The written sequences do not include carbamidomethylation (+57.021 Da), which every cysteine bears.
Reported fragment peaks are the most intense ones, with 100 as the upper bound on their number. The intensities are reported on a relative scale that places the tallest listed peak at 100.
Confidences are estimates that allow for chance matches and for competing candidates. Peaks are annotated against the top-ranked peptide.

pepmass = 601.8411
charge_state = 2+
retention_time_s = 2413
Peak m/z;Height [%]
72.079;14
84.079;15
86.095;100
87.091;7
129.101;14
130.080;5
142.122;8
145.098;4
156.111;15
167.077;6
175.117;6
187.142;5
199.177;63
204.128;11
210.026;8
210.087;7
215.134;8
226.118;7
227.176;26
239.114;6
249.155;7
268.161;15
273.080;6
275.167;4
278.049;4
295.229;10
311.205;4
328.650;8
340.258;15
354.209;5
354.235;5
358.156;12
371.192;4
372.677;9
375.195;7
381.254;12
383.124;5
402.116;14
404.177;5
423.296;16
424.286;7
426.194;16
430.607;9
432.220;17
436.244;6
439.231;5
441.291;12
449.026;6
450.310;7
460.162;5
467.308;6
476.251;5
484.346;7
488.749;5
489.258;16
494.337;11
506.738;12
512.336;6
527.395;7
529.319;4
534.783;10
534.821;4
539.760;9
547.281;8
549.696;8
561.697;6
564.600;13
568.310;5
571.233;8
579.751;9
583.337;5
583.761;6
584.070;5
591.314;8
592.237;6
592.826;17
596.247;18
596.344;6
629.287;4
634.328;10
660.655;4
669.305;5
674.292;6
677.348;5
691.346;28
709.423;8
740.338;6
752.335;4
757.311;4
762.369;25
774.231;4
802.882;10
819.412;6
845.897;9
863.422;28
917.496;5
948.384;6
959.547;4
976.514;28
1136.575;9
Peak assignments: 175.117 y(1), 375.195 y(3), 476.251 y(4), 547.281 y(5), 634.328 y(6), 691.346 y(7), 762.369 y(8), 863.422 y(9), 432.220 y(9)++, 976.514 y(10), 488.749 y(10)++, 227.176 b(2), 340.258 b(3), 512.336 b(5), 423.296 b(4)-H2O, 494.337 b(5)-H2O, 709.423 b(8)-H2O, 199.177 a(2), 484.346 a(5), 592.826 precursor-H2O++, 86.095 imm L/I
Suggested sequence: LLLTAGSATAER
Confidence: confident
Lower-ranked matches: none
Precursor mass error: +0.8 ppm; Cleavages seen: 9 of 11; Protein match: UVR domain-containing protein (L484_010284, W9QY16); Location: 671-682; Measured neutral mass: 1201.668 Da; Residues whose order the peaks leave open: A10-E11

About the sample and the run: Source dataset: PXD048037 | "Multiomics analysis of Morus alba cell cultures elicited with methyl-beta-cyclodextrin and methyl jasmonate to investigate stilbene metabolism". Organism of origin: Morus alba. Conditions of this sample: material: suspension culture cells; extract: total protein, phenol extraction, tryptic digest; time: 24 h. Protein digestion was performed with trypsin. Instrument: 6550 iFunnel Q-TOF LC/MS (fragmentation by CID).